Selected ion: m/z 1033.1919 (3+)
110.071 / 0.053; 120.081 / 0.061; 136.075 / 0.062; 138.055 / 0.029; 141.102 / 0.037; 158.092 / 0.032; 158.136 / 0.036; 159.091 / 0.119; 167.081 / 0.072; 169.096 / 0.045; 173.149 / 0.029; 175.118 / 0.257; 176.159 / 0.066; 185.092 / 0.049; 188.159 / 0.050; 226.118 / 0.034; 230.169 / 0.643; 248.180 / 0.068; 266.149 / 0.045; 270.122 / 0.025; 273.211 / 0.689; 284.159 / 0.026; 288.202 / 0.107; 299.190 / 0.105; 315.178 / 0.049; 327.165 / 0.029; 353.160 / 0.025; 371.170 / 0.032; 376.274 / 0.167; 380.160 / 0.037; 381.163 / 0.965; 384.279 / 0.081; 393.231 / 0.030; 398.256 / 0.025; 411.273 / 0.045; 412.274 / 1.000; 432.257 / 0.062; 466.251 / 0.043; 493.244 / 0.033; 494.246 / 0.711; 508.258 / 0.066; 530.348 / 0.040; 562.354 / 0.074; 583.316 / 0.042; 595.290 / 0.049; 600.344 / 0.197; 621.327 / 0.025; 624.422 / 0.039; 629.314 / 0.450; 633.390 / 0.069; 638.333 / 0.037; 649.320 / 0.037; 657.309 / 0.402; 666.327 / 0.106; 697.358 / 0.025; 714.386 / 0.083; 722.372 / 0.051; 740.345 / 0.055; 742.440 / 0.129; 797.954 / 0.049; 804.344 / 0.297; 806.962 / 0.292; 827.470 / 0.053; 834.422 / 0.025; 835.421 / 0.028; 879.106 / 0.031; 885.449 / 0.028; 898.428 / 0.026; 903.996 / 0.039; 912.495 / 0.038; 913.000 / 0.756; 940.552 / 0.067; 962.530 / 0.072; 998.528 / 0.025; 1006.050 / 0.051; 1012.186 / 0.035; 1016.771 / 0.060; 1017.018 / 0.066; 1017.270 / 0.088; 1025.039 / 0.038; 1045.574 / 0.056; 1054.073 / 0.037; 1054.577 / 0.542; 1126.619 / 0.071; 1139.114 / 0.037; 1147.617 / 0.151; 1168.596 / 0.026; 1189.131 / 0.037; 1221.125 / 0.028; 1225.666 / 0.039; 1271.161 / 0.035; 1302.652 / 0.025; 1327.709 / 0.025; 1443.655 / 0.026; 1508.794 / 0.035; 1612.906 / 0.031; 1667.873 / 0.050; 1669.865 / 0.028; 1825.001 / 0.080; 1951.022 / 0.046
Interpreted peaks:
y1: 175.118
y4: 432.257
y6: 600.344
y7: 714.386
y8: 827.470
y9: 940.552
y11: 1126.619
y12(2+): 742.440
y13: 1612.906
y13(2+): 806.962
y15: 1825.001
y15(2+): 913.000
y16(2+): 962.530
y17(2+): 1006.050
y18(2+): 1054.577
y19(2+): 1147.617
y20(2+): 1221.125
b1: 381.163
b2: 494.246
b3: 657.309
b4: 804.344
y1-NH3: 158.092
y6-NH3: 583.316
y7-NH3: 697.358
y13-H2O(2+): 797.954
y15-H2O(2+): 903.996
y18-H2O(2+): 1045.574
y19-NH3(2+): 1139.114
y20-CH4SO(2+): 1189.131
b4-CH4SO: 740.345
a2: 466.251
a3: 629.314
internal PA-CO: 141.102
internal PS-H2O: 167.081
internal PA: 169.096
internal PS: 185.092
internal PAG: 226.118
internal PSV-H2O: 266.149
internal PSV: 284.159
internal PAGT: 327.165
internal WPS-H2O: 353.160
internal WPS: 371.170
internal PDEK(+229.16)GE: 885.449
Imm-Y: 136.075
Imm-W: 159.091
whole tag: 230.169
What it could be:
  (+229.16)-C(+47.98)LYM(+15.99)WPSVPDEK(+229.16)GELLNPAGTVR	probable
Modified residues: a TMT 6/10/11-plex tag on the N-terminus, trioxidation on C1, oxidation on M4 and a TMT 6/10/11-plex tag on K12
Explained intensity: 64%
Cleavages seen: 17 of 22

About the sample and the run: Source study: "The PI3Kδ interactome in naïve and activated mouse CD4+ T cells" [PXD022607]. Sampled organism(s): Mus musculus. Sample details: material: CD4+ T cell blasts; extract: streptavidin affinity purification; mixed: p110δ-AviTag vs control pull-down, unstimulated vs TCR-stimulated. Protease used: trypsin. MS2 spectra: HCD, acquired on Q Exactive Plus.